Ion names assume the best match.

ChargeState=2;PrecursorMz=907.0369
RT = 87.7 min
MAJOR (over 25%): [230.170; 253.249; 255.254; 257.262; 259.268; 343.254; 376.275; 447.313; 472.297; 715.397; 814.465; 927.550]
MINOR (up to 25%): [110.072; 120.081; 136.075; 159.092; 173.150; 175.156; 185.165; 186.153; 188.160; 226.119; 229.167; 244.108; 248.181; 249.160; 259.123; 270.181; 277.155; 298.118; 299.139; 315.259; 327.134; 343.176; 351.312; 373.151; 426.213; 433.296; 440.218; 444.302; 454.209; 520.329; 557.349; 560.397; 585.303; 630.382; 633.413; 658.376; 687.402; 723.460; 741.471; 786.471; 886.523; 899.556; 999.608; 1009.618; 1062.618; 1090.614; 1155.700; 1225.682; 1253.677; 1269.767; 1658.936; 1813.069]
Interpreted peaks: Y immonium = 136.075, W immonium = 159.092, whole tag = 230.170, int. WG = 244.108, int. LY-CO = 249.160, int. GVL = 270.181, int. LY = 277.155, int. YY-CO = 299.139, a1 = 315.259, int. YY = 327.134, int. WGV = 343.176, b1 = 343.254, int. EWG = 373.151, y1 = 376.275, int. LYY = 440.218, a2 = 444.302, y2 = 447.313, b2 = 472.297, y3 = 560.397, a3 = 630.382, b3 = 658.376, a4 = 687.402, b4 = 715.397, y4 = 723.460, a5 = 786.471, b5 = 814.465, y5 = 886.523, a6 = 899.556, b6 = 927.550, y6 = 999.608, a7 = 1062.618, b7 = 1090.614, y8 = 1155.700, a8 = 1225.682, b8 = 1253.677, precursor = 1813.069
Rank 1: (+229.16)-LEWGVLYYIAK(+229.16)
Confidence: 99%
Next best: nothing close
Modified residues: a TMT 6/10/11-plex tag on the N-terminus and a TMT 6/10/11-plex tag on K11
Formula: C84[13C]8H139N15[15N]2O20
Calculated mass: 1812.0591 Da
Error: +0.1 ppm
Intensity explained: 58%
Cleavages seen: 10 of 10
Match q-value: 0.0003
Taxon: Pisum sativum
Precursor neutral mass: 1812.059 Da
Order not fixed by the main ion series: none

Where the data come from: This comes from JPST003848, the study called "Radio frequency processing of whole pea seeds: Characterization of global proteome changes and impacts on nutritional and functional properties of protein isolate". Sampled organism(s): Lathyrus oleraceus subsp. oleraceus. The sample: material: seed protein isolate. enzyme=trypsin. Data were collected on Q Exactive.